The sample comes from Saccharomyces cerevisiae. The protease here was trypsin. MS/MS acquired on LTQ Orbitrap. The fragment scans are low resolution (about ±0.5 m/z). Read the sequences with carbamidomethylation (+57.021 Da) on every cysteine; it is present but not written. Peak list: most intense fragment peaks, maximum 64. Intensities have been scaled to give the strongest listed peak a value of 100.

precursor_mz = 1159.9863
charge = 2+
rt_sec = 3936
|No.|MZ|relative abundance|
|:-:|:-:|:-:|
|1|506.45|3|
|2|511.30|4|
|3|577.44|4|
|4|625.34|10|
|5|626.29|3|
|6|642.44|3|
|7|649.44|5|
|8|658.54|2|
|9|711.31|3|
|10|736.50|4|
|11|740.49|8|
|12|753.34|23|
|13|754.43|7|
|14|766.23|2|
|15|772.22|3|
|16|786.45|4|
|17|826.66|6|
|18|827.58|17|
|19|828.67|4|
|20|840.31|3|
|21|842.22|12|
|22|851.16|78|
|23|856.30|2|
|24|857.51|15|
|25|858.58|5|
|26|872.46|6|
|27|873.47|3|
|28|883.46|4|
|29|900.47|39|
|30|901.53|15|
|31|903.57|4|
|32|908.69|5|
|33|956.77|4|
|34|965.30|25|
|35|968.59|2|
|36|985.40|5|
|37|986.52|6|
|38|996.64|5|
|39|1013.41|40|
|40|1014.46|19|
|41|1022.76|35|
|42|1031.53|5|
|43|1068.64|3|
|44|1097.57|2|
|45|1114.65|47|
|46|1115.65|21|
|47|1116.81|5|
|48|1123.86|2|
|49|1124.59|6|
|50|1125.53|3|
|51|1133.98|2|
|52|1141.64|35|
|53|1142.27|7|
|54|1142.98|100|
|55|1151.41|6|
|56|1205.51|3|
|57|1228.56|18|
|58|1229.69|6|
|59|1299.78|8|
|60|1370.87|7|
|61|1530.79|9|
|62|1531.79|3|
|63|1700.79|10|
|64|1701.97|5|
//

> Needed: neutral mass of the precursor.
M = (m/z − 1.00728) × 2 = 2317.958 Da.

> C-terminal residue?
Residue: arginine (R).

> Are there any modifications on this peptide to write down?
No, none.

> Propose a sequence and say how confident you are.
{"CDDIDGLCAANPNYYAGHHR": 0.99}

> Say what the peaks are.
506.45 (y4); 577.44 (y5); 740.49 (y6); 851.16 (y15^2); 903.57 (y7); 908.69 (y16^2); 965.30 (y17^2); 1022.76 (y18^2); 1097.57 (y9-NH3); 1114.65 (y9); 1115.65 (y9 M+1); 1205.51 (b11); 1228.56 (y10); 1229.69 (y10 M+1); 1299.78 (y11); 1370.87 (y12); 1530.79 (y13); 1531.79 (y13 M+1); 1700.79 (y15); 1701.97 (y15 M+1)

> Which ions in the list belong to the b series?
b11.

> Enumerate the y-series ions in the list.
y4, y5, y6, y7, y9, y10, y11, y12, y13, y15, y16, y17 and y18.

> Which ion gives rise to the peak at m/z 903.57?
The ion y7 accounts for m/z 903.57: the last 7 residues (YYAGHHR), charge 1+.